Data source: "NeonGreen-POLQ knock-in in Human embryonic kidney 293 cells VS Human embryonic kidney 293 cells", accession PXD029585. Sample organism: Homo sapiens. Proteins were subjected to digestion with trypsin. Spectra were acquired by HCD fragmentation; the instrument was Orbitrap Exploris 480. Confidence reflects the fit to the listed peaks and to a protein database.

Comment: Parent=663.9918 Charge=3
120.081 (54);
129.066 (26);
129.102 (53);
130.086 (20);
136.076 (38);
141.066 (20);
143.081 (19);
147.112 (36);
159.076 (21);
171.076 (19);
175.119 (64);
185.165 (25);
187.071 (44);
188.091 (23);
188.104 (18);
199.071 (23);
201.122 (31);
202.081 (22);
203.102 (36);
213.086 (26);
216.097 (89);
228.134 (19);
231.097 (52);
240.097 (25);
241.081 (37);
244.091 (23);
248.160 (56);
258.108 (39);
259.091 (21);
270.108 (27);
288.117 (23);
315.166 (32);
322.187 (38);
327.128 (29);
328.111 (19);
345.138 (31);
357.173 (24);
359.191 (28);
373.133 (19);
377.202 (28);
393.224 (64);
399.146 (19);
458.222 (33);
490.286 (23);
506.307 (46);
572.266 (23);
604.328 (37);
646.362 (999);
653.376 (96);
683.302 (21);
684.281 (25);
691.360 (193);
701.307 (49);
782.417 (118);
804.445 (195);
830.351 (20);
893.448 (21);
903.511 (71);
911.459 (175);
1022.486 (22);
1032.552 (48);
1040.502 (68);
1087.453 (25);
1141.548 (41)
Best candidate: NTELNEEQEVISNLETK
Certainty: 0.99
Modified residues: none | Precursor error: -0.1 ppm | Bonds covered: 15 of 16 | Organism: Homo sapiens | Neutral mass: 1988.954 Da | Order not shown by the fragments: N1-T2
Labelled peaks: y7 804.445; y6 691.360; b2 216.097; y8 903.511; y2 248.160; y1-18 129.102; b6 701.307; y9 1032.552; y5 604.328; y1 147.112; b4 458.222; internal ISN 315.166; b3 345.138; b3-18 327.128; y3-18 359.191; y3 377.202; b6-17 684.281; b9 1087.453; internal ELN 357.173; b2-17 199.071; y4 490.286; b5 572.266; b6-18 683.302; y1-17 130.086; b7 830.351; b3-17 328.111; internal NEE 373.133; a2 188.104
Another precursor seems to contribute: ADTEEEFLAFR/2 at m/z 664.31, with y1 175.119; b2 187.071; b3 288.117; y2 322.187; y3 393.224; y4 506.307; y5 653.376; y6 782.417; y7 911.459; y8 1040.502; y9 1141.548